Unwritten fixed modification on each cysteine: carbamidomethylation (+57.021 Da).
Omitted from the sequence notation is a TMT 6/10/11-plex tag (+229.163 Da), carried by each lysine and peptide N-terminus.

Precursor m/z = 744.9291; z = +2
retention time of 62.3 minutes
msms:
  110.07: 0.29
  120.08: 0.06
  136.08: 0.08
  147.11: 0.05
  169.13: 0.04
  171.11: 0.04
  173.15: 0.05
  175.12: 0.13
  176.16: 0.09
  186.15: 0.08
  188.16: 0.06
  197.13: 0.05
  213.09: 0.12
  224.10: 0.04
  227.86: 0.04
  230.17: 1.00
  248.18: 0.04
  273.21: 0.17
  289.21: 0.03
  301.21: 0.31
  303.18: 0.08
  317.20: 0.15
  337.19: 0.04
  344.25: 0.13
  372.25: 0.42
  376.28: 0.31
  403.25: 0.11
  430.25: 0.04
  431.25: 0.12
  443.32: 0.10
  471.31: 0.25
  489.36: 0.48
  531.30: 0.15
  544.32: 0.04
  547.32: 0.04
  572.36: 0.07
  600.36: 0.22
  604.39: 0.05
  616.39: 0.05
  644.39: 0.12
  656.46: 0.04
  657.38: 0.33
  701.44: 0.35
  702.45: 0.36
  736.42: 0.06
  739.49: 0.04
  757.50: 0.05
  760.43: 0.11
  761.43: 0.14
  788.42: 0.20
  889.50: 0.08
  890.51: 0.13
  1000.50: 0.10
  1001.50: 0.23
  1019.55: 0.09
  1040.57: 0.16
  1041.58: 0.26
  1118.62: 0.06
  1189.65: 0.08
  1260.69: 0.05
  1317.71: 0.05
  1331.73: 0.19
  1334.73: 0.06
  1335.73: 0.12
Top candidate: AAVEGMPDIK
How sure: very strong
Bond coverage: 9 of 9
Protein: Large ribosomal subunit protein bL20m (mRpL20, Q9VU36)
Protein positions: 124-133
Stretches of unproven order: none
Peak annotations: 230.17 whole tag | 489.36 y2+ | 372.25 b2+ | 701.44 y4+ | 657.38 b5+ | 376.28 y1+ | 301.21 b1+ | 471.31 b3+ | 600.36 b4+ | 788.42 b6+ | 273.21 a1+ | 344.25 a2+ | 213.09 internal PD | 760.43 a6+ | 443.32 a3+ | 1000.50 b8+ | 889.50 y6+ | 572.36 a4+ | 736.42 precursor-NH3++ | 604.39 y3+ | 171.11 internal AV

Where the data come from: Organism of origin: Drosophila melanogaster. The digesting enzyme was trypsin. Dissociation method: HCD.